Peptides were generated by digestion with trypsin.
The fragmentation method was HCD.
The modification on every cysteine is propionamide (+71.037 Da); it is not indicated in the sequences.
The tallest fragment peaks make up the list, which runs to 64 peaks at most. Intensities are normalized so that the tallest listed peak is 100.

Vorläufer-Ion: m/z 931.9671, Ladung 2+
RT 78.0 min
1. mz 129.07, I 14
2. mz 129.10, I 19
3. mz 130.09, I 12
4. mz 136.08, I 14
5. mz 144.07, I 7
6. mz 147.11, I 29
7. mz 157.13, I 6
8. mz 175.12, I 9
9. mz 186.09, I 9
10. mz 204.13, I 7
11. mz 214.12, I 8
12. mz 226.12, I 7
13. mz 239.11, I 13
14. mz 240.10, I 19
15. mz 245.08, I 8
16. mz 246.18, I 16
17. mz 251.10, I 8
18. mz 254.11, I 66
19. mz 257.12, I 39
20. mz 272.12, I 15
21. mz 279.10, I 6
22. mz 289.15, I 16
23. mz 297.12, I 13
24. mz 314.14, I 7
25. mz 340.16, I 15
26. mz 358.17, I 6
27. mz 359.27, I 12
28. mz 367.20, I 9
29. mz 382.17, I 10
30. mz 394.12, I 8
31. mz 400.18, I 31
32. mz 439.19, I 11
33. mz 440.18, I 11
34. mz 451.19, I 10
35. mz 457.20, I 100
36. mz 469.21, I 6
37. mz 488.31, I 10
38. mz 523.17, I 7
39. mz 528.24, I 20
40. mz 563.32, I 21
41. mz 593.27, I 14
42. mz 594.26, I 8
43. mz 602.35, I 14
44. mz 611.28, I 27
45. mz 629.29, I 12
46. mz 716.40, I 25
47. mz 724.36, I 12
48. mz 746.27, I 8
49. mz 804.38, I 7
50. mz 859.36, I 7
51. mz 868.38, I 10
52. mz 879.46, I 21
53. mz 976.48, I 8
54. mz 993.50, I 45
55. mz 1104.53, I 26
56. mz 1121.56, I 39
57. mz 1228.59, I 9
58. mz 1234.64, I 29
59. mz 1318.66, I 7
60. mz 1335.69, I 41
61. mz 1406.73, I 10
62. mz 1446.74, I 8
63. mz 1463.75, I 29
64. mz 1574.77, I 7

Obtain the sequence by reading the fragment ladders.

The precursor at m/z 931.9671 with charge 2+ has a neutral mass of 1861.920 Da.

Reading the y ions from the C-terminus, with water plus a proton (19.018) as the start:
y1 147.11: +128.09 = K
y2 246.18: +99.07 = V
y3 359.27: +113.09 = L/I
y4 488.31: +129.04 = E
y5 602.35: +114.04 = N
y6 716.40: +114.05 = N
y7 879.46: +163.06 = Y
y8 993.50: +114.04 = N
y9 1121.56: +128.06 = Q
y10 1234.64: +113.08 = L/I
y11 1335.69: +101.05 = T
y12 1406.73: +71.04 = A
y13 1463.75: +57.02 = G
What remains between the final y ion and the whole peptide (MH+)? 399.18 = a stretch that the mass alone does not identify

b series, reading in from the N-terminus, initial value a proton (1.007):
b1 144.07: +143.06 = T with the terminal +42.01
b2 272.12: +128.05 = Q
b3 400.18: +128.06 = Q
b4 457.20: +57.02 = G
b5 528.24: +71.04 = A
b6 629.29: +101.05 = T

For the matched peptide, (ac)-TQQGATLQNYNNELVK, the calculated mass is 1861.917 Da. Telling L from I takes more than these masses.

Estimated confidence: confident, 99%
Fragment annotation:
  147.11 y1
  246.18 y2
  359.27 y3
  488.31 y4
  602.35 y5
  716.40 y6
  879.46 y7
  993.50 y8
  1121.56 y9
  1234.64 y10
  1335.69 y11
  1406.73 y12
  1463.75 y13
  144.07 b1
  272.12 b2
  400.18 b3
  457.20 b4
  528.24 b5
  629.29 b6
  129.10 y1-H2O
  130.09 y1-NH3
  1104.53 y9-NH3
  1318.66 y11-NH3
  1574.77 y14-NH3
  254.11 b2-H2O
  382.17 b3-H2O
  439.19 b4-H2O
  440.18 b4-NH3
  611.28 b6-H2O
  724.36 b7-H2O
  129.07 int GA
  186.09 int QG
  257.12 int QQ
  314.14 int QQG
  136.08 Imm-Y